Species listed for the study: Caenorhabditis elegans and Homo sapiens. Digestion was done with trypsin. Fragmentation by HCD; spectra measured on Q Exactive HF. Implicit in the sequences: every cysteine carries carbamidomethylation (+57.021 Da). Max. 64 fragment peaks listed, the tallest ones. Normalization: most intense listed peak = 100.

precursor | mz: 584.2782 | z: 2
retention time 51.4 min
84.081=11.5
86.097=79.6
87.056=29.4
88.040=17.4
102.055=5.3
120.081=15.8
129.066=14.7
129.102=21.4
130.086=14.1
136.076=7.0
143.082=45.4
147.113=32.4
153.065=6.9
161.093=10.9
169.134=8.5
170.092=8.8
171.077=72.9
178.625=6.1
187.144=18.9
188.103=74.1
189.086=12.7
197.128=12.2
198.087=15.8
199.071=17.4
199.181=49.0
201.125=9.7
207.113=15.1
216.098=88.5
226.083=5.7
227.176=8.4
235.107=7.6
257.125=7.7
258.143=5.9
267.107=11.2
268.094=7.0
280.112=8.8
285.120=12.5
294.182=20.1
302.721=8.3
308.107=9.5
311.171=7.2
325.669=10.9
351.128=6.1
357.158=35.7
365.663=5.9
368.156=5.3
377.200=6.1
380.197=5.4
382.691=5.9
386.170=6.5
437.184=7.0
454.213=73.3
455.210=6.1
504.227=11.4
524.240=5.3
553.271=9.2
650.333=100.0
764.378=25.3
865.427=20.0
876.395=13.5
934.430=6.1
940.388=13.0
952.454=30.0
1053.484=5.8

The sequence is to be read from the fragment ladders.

Since the precursor at m/z 584.2782 has charge 2+, its neutral mass is 1166.542 Da.

y series, C-terminal end first, starting from the mass of water plus a proton (19.018):
y1 147.113: +128.095 = K
y2 294.182: +147.069 = F
y3 454.213: +160.031 = C(+57.02)
y5 650.333: +196.120 = possibly P + V
y6 764.378: +114.045 = N
y7 865.427: +101.049 = T
y8 952.454: +87.027 = S
Remainder from the last y ion to MH+: 215.10 = possibly N + T, or Q + S

Together the steps give <gap 215.10>STN<gap 196.120>CFK, with each open stretch written as its mass.

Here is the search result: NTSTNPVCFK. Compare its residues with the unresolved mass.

- NT: calculated 215.091, observed 215.10
- PV: calculated 196.121, observed 196.120
Total: 1166.539 Da calculated, 1166.542 Da from the precursor.

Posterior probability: 0.99
Matched peaks:
immonium K-NH3: 84.08
a1: 87.06
immonium F: 120.08
y1-H2O: 129.10
y1-NH3: 130.09
y1: 147.11
TS-CO internal: 161.09
PV-CO internal: 169.13
TS-H2O internal: 171.08
a2: 188.10
TS internal: 189.09
PV internal: 197.13
b2-H2O: 198.09
b2-NH3: 199.07
b2: 216.10
CF-CO internal: 280.11
b3-H2O: 285.12
y2: 294.18
CF internal: 308.11
NPV internal: 311.17
y5(2+): 325.67
PVC internal: 357.16
y6(2+): 382.69
b4-H2O: 386.17
y3-NH3: 437.18
y3: 454.21
PVCF internal: 504.23
y5: 650.33
y6: 764.38
y7: 865.43
y8: 952.45